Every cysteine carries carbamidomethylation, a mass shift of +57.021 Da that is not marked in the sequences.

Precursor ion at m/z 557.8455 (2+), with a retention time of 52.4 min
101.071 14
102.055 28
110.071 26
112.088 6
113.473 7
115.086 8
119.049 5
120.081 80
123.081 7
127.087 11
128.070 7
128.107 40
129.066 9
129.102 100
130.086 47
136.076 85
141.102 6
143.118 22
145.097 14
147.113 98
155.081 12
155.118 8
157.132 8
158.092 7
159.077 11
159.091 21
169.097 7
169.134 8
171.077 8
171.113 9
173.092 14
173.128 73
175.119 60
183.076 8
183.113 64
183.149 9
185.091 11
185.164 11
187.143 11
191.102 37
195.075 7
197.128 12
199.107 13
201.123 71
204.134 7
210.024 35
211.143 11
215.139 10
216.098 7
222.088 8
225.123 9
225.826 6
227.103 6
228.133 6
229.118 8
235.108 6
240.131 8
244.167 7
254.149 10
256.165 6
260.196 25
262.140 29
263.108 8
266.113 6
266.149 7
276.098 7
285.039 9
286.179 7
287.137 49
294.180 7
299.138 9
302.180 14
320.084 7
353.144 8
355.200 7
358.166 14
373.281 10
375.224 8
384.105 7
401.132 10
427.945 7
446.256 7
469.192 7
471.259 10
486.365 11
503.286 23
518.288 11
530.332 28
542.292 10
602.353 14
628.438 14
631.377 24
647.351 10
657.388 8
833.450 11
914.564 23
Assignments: 147.113: y1; 260.196: y2; 373.281: y3; 486.365: y4; 628.438: y6; 914.564: y9; 201.123: b2; 129.102: y1-H2O; 130.086: y1-NH3; 183.113: b2-H2O; 254.149: b3-H2O; 173.128: a2; 244.167: a3; 256.165: int(AAL); 101.071: imm Q
Best match: VTASQAALLLK [very strong]
Mods: none
Formula: C50H91N13O15
Monoisotopic mass: 1113.6758 Da
Precursor error: +0.6 ppm
Intensity explained: 33%
Bond coverage: 6 of 10
Protein match: Large ribosomal subunit protein uL10-like insertion domain-containing protein (PTTT1_LOCUS16988, A0A8J9X1H6)
Protein positions: 167-177
Taxon: Phaeodactylum tricornutum

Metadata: organism=Phaeodactylum tricornutum. Conditions of this sample: strain: Pt1 CCMP2561; material: cells; time: 7 days. Protease for the digest: trypsin. Fragmentation by HCD; spectra measured on Q Exactive HF.